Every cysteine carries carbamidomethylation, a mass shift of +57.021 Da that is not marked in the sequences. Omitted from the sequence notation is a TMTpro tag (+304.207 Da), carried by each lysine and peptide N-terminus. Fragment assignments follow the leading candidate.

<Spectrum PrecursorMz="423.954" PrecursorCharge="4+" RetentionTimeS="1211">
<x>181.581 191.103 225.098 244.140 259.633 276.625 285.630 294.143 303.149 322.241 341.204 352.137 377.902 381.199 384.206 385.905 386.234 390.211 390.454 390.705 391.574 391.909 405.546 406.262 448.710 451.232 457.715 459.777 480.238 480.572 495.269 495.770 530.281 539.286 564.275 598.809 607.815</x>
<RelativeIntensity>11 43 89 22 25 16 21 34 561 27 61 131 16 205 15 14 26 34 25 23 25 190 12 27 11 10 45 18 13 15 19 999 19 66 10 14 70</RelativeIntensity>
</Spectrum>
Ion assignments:
* 352.14 = y5 2+
* 341.20 = b3 2+
* 495.77 = b6 2+
* 539.29 = b7 2+
* 607.82 = b8 2+
* 405.55 = b8 3+
* 451.23 = b9 3+
* 244.14 = y2-H3PO4
* 381.20 = y3-H3PO4
* 191.10 = y3-H3PO4 2+
* 259.63 = y4-H3PO4 2+
* 303.15 = y5-H3PO4 2+
* 457.72 = y8-H3PO4 2+
* 564.28 = y10-H3PO4 2+
* 530.28 = b7-H2O 2+
* 598.81 = b8-H2O 2+
* 225.10 = SH internal
Likeliest peptide: YGRPPDSHHS[Phospho]R - 0.99
Calculated mass: 1691.7854 Da; Intensity explained: 80%; Protein: Serine/arginine-rich splicing factor 2 (Srsf2, Q62093); Residues: 92-102; Organism: Mus musculus; Neutral mass: 1691.787 Da; Stretches of unproven order: Y1-R3, P4-D6, S10-R11

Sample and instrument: Sample: Mus musculus. Recorded for this sample: material: bone marrow-derived macrophages. The peptides result from digestion with trypsin. The mass spectrometer used was Orbitrap Eclipse, with CID as the fragmentation method.